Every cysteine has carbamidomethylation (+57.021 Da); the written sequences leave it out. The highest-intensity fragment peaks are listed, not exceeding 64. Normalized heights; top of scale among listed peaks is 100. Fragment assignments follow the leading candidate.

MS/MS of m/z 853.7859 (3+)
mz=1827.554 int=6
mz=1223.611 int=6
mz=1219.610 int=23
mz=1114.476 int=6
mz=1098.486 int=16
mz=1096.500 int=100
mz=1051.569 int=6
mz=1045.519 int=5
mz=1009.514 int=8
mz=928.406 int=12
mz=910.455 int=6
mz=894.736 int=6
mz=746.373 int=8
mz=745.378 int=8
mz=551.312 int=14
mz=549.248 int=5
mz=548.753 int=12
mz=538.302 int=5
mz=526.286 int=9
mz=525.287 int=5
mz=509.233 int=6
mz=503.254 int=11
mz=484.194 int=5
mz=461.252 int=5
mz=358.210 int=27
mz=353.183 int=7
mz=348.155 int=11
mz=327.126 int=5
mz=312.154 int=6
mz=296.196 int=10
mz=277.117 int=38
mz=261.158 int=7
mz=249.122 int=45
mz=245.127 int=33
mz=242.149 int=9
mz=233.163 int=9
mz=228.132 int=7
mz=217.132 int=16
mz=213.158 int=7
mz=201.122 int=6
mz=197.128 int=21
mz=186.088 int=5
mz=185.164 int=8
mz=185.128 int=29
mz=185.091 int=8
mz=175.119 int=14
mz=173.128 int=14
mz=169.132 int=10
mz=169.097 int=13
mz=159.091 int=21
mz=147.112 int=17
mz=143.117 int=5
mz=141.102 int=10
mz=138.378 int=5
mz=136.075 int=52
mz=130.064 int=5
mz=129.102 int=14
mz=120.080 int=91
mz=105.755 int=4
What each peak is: immonium F 120.080; immonium Y 136.075; y(1) 175.119; b(2) 185.128; internal VGA 228.132; internal PDN 327.126; y(4) 503.254; y(9)^2 548.753; y(13)-NH3^2 746.373; y(7) 928.406; b(11) 1051.569; y(9) 1096.500; y(23)^2 1223.611
Possible sequences:
- LALPDNSIVGAVITVPAYFDEAQR (very likely)
Calculated mass: 2558.3381 Da
Cleavages seen: 7 of 23
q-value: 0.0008
Neutral mass: 2558.336 Da

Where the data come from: Digestion was done with trypsin. Instrument: Q Exactive. Charge deconvolution was applied to those fragments whose charge was readable.